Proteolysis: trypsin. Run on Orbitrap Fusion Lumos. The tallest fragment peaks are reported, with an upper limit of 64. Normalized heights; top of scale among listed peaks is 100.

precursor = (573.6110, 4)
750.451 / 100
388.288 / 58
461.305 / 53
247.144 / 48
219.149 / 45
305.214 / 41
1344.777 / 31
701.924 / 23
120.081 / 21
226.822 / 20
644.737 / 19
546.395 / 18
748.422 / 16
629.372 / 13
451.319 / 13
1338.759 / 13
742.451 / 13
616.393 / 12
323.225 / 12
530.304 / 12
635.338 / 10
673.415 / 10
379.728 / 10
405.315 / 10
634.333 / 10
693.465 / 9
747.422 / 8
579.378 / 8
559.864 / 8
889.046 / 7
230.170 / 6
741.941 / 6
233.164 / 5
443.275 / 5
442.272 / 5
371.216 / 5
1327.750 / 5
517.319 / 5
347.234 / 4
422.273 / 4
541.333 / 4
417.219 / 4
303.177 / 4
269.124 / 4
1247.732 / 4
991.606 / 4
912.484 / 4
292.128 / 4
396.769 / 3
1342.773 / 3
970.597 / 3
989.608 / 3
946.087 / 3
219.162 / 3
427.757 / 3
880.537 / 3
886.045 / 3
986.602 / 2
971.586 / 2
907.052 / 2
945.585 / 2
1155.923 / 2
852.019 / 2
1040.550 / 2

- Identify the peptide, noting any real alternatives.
  VFIK[TMTpro]PGNGK[TMTpro]IVINQR
Confidence in the match: secure, 99%

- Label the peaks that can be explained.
  120.081 -> immonium F, 219.149 -> a2, 247.144 -> b2, 269.124 -> internal PGN, 303.177 -> y2, 305.214 -> intact tag, 396.769 -> b4++, 417.219 -> y3, 530.304 -> y4, 546.395 -> internal IK[TMTpro], 616.393 -> y8++, 629.372 -> y5, 644.737 -> y12+++, 673.415 -> y9++, 693.465 -> internal FIK[TMTpro], 701.924 -> y10++, 741.941 -> y11-NH3++, 742.451 -> y6, 750.451 -> y11++

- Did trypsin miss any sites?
  The count is 1, after K9.